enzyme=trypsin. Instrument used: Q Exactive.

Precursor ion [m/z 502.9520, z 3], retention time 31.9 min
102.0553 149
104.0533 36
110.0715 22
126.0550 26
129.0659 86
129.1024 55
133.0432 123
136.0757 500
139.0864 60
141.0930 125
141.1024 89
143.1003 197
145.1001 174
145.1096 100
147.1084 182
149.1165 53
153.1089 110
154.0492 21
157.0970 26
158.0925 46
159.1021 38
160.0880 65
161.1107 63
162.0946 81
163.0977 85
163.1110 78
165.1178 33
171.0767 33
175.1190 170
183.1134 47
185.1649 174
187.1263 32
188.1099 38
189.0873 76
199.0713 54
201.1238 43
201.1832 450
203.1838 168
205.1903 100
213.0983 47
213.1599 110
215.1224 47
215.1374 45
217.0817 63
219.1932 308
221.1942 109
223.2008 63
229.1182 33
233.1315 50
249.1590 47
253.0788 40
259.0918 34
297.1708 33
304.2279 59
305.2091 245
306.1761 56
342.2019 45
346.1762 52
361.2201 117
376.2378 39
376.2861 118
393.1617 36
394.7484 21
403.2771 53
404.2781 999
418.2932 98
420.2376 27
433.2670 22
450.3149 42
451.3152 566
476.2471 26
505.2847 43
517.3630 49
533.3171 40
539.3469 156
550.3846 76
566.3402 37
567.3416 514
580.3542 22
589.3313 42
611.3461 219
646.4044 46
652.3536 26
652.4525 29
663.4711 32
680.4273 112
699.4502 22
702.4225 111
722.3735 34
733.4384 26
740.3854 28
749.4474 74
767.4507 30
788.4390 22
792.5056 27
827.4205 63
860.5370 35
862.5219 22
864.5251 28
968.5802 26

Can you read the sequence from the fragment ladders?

With a charge of 3+, the precursor at m/z 502.9520 amounts to 1505.834 Da as a neutral molecule.

Start at 19.018 (water plus a proton) and follow the y series from the C-terminus:
y1 451.3152: +432.2974 = K(+304.21)
y2 611.3461: +160.0309 = C(+57.02)
y3 740.3854: +129.0393 = E
y4 827.4205: +87.0351 = S
The last y ion falls 679.42 short of MH+, which corresponds to an unassigned stretch

The b series is read from the N-terminus and starts from a proton (1.007):
b1 404.2781: +403.2708 = V with the terminal +304.21
b2 567.3416: +163.0635 = Y
b3 680.4273: +113.0857 = L/I
b4 767.4507: +87.0234 = S
Difference between MH+ less water and the last b ion: 721.38 = an unassigned stretch

The sequence assigned to this spectrum is [+304.2054]-VYLSEC[+57.0215]K[+304.2054], and its computed mass is 1505.837 Da. Telling L from I takes more than these masses.

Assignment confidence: 0.98
Peak identities: 451.32 [y1], 611.35 [y2], 306.18 [y2 2+], 740.39 [y3], 827.42 [y4], 404.28 [b1], 567.34 [b2], 680.43 [b3], 767.45 [b4], 722.37 [y3-H2O], 749.45 [b4-H2O], 376.29 [a1], 539.35 [a2], 102.06 [immonium E], 133.04 [immonium C(cam)], 136.08 [immonium Y], 305.21 [intact tag]